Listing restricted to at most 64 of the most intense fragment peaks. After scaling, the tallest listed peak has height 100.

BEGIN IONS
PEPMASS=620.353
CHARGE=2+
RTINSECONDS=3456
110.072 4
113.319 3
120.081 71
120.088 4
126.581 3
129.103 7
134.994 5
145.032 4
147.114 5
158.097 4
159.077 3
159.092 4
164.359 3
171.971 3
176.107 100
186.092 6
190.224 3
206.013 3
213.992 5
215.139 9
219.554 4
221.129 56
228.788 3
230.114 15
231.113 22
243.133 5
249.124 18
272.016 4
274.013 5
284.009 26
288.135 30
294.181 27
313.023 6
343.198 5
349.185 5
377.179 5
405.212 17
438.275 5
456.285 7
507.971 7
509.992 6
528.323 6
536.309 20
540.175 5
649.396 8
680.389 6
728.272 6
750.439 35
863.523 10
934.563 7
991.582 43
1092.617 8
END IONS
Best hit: FTGAITLLEFK
Posterior probability: 0.99
PTMs: none; Calculated monoisotopic mass: 1238.6911 Da; Explained intensity: 63%; Cleavages seen: 9 of 10; Protein match: Intraflagellar transport protein 56 (IFT56, A0AVF1); Position in protein: 39-49; Species: Homo sapiens; Observed mass: 1238.691 Da
Peak identities:
147.114: y_1+
294.181: y_2+
536.309: y_4+
649.396: y_5+
750.439: y_6+
863.523: y_7+
934.563: y_8+
991.582: y_9+
1092.617: y_10+
249.124: b_2+
377.179: b_4+
129.103: y_1-H2O+
405.212: y_3-H2O+
231.113: b_2-H2O+
288.135: b_3-H2O+
221.129: a_2+
349.185: a_4+
159.077: internal-TG
215.139: internal-IT
230.114: internal-TGA
243.133: internal-LE
343.198: internal-TGAI
120.081: immonium F

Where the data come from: Origin (species): Homo sapiens. The peptide ions were fragmented by HCD.